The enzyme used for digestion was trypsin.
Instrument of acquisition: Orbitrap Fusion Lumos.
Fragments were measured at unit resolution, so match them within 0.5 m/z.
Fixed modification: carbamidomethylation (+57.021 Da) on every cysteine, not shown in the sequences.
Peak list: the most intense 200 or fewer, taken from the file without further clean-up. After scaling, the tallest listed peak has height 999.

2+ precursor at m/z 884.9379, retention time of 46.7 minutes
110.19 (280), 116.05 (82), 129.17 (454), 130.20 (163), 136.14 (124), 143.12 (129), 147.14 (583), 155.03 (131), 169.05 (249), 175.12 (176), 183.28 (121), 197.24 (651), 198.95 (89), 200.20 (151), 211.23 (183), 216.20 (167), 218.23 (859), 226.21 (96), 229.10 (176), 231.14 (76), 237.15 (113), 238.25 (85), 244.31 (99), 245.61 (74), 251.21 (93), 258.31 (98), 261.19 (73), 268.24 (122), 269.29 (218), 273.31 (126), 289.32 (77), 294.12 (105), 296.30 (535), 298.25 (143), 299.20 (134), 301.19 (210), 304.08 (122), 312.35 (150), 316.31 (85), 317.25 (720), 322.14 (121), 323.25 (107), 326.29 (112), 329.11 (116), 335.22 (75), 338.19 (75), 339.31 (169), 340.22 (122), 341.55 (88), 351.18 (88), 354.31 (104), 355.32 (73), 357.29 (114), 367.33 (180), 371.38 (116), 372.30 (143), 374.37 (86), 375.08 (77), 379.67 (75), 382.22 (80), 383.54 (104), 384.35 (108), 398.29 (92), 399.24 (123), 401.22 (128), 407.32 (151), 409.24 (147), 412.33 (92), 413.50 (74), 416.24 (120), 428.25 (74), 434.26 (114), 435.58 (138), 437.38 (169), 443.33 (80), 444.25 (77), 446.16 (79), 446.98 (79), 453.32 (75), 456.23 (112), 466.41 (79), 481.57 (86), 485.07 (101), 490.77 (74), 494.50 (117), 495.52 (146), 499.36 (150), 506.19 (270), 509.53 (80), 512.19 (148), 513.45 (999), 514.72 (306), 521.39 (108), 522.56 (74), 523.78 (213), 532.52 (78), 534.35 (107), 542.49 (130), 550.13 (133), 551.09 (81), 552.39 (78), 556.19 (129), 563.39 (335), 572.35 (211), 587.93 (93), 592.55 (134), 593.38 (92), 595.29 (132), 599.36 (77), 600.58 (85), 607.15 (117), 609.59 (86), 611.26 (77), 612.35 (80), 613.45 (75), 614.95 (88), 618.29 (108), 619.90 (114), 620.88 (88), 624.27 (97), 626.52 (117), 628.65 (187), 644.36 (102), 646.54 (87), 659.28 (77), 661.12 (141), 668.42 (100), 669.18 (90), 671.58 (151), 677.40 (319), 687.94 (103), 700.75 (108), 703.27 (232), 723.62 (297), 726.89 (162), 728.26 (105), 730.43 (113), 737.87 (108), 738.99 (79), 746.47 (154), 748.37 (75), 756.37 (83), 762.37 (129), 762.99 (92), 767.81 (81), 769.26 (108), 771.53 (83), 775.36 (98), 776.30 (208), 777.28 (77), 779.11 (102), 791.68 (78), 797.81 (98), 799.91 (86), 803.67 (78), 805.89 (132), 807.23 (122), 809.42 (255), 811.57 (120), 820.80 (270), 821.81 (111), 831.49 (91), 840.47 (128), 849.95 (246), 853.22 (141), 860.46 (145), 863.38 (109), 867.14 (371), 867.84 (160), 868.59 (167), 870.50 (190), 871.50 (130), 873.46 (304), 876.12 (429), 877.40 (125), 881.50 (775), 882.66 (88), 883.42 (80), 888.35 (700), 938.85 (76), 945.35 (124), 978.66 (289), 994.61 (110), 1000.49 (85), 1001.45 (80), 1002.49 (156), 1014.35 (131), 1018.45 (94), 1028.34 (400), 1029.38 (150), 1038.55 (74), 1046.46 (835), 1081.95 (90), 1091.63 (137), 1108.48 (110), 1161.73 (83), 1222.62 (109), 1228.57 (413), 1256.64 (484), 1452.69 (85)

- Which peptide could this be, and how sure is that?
  ERDEENDGTPLPVVAK, 99%

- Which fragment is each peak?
  - 129.17: y1-H2O
- 147.14: y1
- 200.20: y2-H2O
- 218.23: y2
- 258.31: a2
- 268.24: b2-H2O
- 317.25: y3
- 398.29: y4-H2O
- 401.22: b3
- 416.24: y4
- 512.19: b4-H2O
- 513.45: y5
- 626.52: y6
- 659.28: b5
- 677.40: b12 2+
- 723.62: y7
- 756.37: b6-NH3
- 876.12: prec-H2O 2+
- 881.50: y9
- 882.66: y9 isotope
- 888.35: b7
- 945.35: b8
- 978.66: y10-H2O
- 1046.46: b9
- 1256.64: b11
- 1452.69: b13

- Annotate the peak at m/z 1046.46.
  Peak m/z 1046.46 -> b9: the first 9 residues (ERDEENDGT), charge 1+.

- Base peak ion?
  m/z 513.45 corresponds to y5, i.e. the last 5 residues (PVVAK), charge 1+.

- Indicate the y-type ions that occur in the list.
  y1, y2, y3, y4, y5, y6, y7 and y9.